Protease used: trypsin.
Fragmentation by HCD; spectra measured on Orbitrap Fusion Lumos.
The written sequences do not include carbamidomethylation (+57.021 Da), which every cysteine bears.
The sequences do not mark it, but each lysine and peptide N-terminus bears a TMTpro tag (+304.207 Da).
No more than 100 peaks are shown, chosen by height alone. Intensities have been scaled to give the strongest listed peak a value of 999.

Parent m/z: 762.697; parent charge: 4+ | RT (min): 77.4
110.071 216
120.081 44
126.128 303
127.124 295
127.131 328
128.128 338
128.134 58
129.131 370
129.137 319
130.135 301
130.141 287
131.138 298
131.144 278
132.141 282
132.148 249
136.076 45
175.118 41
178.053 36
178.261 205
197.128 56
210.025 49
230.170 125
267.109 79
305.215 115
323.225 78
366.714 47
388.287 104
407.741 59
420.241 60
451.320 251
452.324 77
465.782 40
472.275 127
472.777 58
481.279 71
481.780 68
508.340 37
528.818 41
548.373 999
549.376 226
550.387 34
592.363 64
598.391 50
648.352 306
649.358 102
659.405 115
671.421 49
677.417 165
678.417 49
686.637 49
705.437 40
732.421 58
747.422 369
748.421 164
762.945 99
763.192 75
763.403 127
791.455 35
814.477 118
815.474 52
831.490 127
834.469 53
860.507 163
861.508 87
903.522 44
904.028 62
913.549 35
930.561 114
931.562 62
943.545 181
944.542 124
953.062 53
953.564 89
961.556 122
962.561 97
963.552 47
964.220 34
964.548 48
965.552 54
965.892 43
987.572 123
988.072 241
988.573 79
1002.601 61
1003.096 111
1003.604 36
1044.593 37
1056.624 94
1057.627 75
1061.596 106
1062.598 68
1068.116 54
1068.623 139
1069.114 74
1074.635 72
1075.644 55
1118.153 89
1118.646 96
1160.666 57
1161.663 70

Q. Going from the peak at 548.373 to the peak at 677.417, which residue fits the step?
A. A gap of 129.044 fits glutamate (E), residue mass 129.043.

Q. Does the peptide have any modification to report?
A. No, nothing to report.

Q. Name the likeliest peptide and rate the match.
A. {"DLDVITIPSKDVVMVHEPK": 0.99}

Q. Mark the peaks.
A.
451.320 → y1
548.373 → y2
677.417 → y3
814.477 → y4
407.741 → y4(2+)
913.549 → y5
1044.593 → y6
987.572 → y12(2+)
420.241 → b1
648.352 → b3
747.422 → b4
860.507 → b5
961.556 → b6
1074.635 → b7
903.522 → b11(2+)
953.062 → b12(2+)
1002.601 → b13(2+)
1068.116 → b14(2+)
659.405 → y3-H2O
943.545 → b6-H2O
1056.624 → b7-H2O
267.109 → internal-HE
732.421 → internal-PSKD
831.490 → internal-PSKDV
930.561 → internal-PSKDVV
110.071 → immonium H
305.215 → tag ion
126.128 → reporter
127.124 → reporter
127.131 → reporter
128.128 → reporter
128.134 → reporter
129.131 → reporter
129.137 → reporter
130.135 → reporter
130.141 → reporter
131.138 → reporter
131.144 → reporter
132.141 → reporter
132.148 → reporter
452.324 → y1 M+1
549.376 → y2 M+1
649.358 → b3 M+1
678.417 → y3 M+1
748.421 → b4 M+1
815.474 → y4 M+1
861.508 → b5 M+1
904.028 → b11(2+) M+1
931.562 → internal-PSKDVV M+1
944.542 → b6-H2O M+1
953.564 → b12(2+) M+1
962.561 → b6 M+1
988.072 → y12(2+) M+1
988.573 → y12(2+) M+2
1003.096 → b13(2+) M+1
1003.604 → b13(2+) M+2
1057.627 → b7-H2O M+1
1075.644 → b7 M+1

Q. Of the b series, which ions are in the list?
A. b1, b3, b4, b5, b6, b7, b11, b12, b13 and b14.